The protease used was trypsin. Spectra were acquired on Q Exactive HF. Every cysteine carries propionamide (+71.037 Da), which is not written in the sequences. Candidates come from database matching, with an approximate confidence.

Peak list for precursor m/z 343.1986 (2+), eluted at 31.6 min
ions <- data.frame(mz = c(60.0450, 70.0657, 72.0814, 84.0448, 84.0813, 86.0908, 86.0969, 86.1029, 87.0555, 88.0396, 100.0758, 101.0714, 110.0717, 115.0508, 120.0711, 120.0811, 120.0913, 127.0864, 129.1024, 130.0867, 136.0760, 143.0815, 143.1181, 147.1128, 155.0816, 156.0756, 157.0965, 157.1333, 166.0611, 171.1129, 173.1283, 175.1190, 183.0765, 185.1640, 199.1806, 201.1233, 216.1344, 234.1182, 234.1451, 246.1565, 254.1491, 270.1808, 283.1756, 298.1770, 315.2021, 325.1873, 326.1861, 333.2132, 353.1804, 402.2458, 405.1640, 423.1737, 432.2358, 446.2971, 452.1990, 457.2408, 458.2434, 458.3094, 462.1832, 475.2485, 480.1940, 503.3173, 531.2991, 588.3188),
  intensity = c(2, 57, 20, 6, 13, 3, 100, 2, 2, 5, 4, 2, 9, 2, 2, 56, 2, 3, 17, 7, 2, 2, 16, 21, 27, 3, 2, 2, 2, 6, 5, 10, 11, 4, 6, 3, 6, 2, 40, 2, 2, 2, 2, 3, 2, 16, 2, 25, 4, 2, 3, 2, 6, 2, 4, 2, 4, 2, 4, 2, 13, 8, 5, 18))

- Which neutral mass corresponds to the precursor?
  Subtract 1.00728 from the m/z and multiply the result by 2: 684.383 Da.

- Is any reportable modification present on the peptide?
  Affirmative: cyclisation to pyroglutamate on the N-terminus.

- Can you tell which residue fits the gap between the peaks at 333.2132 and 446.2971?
  Observed difference: 113.0839. Matching residue: leucine or isoleucine (L/I). Residue mass: 113.0841.

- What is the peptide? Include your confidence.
  [Gln->pyro-Glu]-QAGLVSK (confident, 98%)

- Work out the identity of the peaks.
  {"S immonium": 60.0450, "V immonium": 72.0814, "a1": 84.0448, "K-NH3 immonium": 84.0813, "L/I immonium": 86.0969, "Q immonium": 101.0714, "y1-H2O": 129.1024, "y1-NH3": 130.0867, "int. GL-CO": 143.1181, "y1": 147.1128, "a2": 155.0816, "int. GL": 171.1129, "b2": 183.0765, "y2-H2O": 216.1344, "y2": 234.1451, "int. GLV": 270.1808, "y3-H2O": 315.2021, "a4": 325.1873, "y3": 333.2132, "b4": 353.1804, "y4": 446.2971, "y5": 503.3173}